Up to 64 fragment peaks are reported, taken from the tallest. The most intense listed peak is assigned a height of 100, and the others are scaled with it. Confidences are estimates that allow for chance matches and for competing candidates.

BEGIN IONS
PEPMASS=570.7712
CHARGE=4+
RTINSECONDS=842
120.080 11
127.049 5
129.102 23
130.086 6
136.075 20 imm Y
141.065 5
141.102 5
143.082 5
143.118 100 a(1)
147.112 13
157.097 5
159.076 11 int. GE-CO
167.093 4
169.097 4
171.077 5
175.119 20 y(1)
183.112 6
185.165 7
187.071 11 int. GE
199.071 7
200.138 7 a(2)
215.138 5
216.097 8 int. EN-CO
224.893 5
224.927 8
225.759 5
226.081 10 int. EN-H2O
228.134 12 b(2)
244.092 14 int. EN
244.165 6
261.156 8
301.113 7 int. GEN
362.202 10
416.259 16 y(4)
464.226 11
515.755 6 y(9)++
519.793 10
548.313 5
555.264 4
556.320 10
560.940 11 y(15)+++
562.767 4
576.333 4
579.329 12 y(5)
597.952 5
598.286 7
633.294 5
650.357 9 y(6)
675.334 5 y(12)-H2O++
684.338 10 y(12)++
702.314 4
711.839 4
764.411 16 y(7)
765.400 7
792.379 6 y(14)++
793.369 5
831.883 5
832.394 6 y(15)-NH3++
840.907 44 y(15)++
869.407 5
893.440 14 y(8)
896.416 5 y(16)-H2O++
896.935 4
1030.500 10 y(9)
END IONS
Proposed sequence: [Carbamidomethyl]-IGENEPSEHSIHENAYGLAR - 0.65
Measured neutral mass: 2279.056 Da

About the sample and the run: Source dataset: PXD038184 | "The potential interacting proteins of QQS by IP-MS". Sample species: Arabidopsis thaliana. The sample: material: anthers; time: flower stage 12-15; extract: immunoprecipitate. Enzyme: trypsin. Instrument used: LTQ. Fragmentation used: HCD.